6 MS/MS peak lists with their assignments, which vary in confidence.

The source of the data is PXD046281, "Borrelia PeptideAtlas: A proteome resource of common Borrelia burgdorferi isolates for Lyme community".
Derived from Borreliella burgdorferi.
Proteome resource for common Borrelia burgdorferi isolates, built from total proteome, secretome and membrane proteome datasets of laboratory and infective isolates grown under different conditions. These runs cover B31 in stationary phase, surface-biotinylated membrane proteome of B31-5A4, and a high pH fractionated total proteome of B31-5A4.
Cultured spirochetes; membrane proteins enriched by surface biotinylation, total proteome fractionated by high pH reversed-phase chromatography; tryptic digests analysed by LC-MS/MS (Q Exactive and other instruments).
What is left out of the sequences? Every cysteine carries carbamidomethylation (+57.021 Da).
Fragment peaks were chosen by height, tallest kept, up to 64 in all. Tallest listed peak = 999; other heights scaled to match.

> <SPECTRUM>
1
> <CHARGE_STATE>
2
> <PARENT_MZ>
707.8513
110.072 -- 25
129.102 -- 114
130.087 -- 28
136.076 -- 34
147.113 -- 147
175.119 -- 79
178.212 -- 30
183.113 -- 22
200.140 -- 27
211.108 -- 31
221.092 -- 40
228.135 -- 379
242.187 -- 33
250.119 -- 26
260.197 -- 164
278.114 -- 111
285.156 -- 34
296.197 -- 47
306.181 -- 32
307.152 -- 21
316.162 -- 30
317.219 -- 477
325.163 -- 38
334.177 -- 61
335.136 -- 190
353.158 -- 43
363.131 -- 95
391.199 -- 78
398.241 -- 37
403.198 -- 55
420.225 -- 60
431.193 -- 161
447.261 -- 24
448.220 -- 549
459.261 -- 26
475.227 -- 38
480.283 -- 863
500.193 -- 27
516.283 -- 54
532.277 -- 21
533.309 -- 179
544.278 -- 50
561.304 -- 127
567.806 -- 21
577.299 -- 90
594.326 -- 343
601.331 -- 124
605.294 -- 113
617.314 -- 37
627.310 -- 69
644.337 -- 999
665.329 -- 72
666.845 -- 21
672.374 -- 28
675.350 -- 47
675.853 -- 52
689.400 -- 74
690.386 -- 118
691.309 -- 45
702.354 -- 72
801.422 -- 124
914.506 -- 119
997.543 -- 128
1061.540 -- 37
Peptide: no confident match

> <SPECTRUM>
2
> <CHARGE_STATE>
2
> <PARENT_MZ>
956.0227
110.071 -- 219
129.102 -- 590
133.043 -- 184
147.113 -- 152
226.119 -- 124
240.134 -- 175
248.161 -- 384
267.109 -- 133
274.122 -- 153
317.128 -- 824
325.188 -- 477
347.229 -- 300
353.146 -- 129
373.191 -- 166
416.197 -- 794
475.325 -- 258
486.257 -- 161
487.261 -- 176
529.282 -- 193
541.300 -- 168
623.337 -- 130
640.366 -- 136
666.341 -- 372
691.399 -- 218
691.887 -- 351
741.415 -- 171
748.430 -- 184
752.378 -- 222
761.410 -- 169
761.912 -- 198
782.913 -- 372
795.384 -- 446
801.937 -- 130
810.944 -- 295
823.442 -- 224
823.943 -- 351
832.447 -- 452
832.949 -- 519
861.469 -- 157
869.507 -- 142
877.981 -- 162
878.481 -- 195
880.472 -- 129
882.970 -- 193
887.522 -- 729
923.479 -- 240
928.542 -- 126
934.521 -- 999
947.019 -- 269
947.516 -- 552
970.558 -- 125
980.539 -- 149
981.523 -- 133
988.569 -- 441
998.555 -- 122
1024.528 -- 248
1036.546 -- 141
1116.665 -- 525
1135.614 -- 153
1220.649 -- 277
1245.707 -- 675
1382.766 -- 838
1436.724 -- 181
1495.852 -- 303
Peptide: [+42.0106]-LCVLHEKTPVSEKVTK as its M+1 isotope
Confidence: confident, 99%
Annotation: 110.071 = H immonium | 129.102 = y1-H2O | 133.043 = C(cam) immonium | 147.113 = y1 | 248.161 = y2 | 347.229 = y3 | 373.191 = CVL internal | 475.325 = y4 | 541.300 = PVSEK internal | 640.366 = PVSEKV internal | 691.399 = y6 | 691.887 = y12^2 | 748.430 = y13^2 | 823.442 = b14-NH3^2 | 823.943 = b14-NH3^2 isotope | 869.507 = y8-H2O | 877.981 = y15^2 | 878.481 = y15^2 isotope | 887.522 = y8 | 947.019 = precursor-NH3^2 | 947.516 = precursor-NH3^2 isotope | 970.558 = y9-H2O | 988.569 = y9 | 1116.665 = y10 | 1245.707 = y11 | 1382.766 = y12 | 1495.852 = y13

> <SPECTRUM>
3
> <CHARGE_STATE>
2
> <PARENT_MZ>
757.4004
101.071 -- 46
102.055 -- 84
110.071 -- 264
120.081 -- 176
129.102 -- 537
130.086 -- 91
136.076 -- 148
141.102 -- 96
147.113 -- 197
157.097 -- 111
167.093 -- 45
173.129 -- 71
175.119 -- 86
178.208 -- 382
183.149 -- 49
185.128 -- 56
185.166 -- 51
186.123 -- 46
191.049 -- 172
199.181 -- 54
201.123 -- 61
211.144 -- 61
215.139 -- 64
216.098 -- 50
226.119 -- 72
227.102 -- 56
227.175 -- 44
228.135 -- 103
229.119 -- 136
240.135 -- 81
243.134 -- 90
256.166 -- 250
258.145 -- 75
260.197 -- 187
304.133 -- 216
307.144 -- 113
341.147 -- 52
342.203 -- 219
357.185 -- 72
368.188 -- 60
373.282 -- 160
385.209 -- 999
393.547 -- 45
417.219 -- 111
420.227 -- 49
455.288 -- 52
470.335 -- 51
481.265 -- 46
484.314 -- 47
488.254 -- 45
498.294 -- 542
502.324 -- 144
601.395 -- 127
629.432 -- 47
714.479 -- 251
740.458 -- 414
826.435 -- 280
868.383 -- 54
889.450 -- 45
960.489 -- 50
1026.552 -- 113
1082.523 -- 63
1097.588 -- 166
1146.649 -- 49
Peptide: no peptide assigned

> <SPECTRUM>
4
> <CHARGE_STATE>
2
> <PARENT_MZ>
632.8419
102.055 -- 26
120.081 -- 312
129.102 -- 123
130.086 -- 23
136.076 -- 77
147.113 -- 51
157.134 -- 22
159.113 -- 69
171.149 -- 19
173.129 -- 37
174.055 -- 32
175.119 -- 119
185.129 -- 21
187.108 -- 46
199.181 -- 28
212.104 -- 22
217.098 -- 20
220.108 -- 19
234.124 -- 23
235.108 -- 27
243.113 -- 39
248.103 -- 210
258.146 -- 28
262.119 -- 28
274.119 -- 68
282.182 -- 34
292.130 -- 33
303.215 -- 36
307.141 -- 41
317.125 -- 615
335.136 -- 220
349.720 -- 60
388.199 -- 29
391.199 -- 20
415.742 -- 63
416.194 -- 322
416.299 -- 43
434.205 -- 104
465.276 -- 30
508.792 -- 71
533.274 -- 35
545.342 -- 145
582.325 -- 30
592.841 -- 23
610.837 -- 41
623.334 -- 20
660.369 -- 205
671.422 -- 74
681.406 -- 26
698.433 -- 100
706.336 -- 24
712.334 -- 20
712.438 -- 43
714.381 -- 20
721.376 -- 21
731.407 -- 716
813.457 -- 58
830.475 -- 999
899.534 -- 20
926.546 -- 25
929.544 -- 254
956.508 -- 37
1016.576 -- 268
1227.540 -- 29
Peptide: [+42.0106]-GFSVVADEIKR as its M+2 isotope
Confidence: confident, 99%
Annotation: 102.055 = E immonium | 120.081 = F immonium | 159.113 = SV-CO internal | 175.119 = y1 | 187.108 = SV internal | 217.098 = FS-H2O internal | 235.108 = FS internal | 303.215 = y2 | 415.742 = y7^2 | 416.299 = y3 | 465.276 = y8^2 | 508.792 = y9^2 | 545.342 = y4 | 582.325 = y10^2 | 623.334 = precursor-NH3^2 | 660.369 = y5 | 714.381 = y6-NH3 | 731.407 = y6 | 830.475 = y7 | 929.544 = y8 | 1016.576 = y9

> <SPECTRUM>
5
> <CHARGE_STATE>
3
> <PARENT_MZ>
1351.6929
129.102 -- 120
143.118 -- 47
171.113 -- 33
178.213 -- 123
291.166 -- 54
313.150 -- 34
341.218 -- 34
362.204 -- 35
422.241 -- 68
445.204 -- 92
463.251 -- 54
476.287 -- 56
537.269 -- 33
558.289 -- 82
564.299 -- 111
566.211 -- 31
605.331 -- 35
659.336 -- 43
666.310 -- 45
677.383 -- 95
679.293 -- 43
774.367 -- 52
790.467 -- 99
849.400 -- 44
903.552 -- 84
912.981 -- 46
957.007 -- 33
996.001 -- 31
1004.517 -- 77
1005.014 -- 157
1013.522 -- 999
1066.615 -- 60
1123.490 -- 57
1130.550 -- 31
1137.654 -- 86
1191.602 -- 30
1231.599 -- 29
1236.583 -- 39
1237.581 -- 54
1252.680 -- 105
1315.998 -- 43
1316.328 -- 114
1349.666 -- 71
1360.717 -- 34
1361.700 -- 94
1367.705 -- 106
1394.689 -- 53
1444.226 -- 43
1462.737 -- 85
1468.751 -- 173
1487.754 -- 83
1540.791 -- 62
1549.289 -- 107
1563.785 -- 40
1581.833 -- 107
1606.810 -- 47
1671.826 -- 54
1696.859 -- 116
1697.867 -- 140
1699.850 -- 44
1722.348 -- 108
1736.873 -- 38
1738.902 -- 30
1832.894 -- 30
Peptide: unknown

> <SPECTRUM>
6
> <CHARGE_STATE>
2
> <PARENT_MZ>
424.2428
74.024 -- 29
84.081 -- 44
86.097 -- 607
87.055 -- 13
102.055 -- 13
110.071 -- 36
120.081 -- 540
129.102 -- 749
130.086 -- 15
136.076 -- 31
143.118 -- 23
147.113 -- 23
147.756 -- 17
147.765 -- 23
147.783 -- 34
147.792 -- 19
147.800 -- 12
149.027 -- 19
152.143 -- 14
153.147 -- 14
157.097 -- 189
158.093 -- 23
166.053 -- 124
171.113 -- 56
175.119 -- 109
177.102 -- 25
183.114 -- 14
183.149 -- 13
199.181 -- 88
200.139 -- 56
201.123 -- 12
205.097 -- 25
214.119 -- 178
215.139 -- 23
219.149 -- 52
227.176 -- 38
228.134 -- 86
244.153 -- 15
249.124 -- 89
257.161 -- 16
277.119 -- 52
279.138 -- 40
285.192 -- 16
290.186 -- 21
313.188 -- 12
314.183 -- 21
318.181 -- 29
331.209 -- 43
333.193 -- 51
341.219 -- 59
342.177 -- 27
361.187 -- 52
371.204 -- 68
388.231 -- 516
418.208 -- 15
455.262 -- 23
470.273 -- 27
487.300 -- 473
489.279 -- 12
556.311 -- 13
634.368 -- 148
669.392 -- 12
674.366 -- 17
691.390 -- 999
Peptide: [+42.0106]-IGFVGGVR as its M+1 isotope
Confidence: probable, 90%
Annotation: 86.097 = L/I immonium | 120.081 = F immonium | 129.102 = VG-CO internal | 157.097 = VG internal | 158.093 = y1-NH3 | 175.119 = y1 | 177.102 = GF-CO internal | 205.097 = GF internal | 214.119 = VGG internal | 244.153 = y5^2 | 257.161 = y2-NH3 | 313.188 = VGGV internal | 314.183 = y3-NH3 | 331.209 = y3 | 361.187 = GFVG internal | 371.204 = y4-NH3 | 388.231 = y4 | 470.273 = y5-NH3 | 487.300 = y5 | 634.368 = y6 | 674.366 = y7-NH3 | 691.390 = y7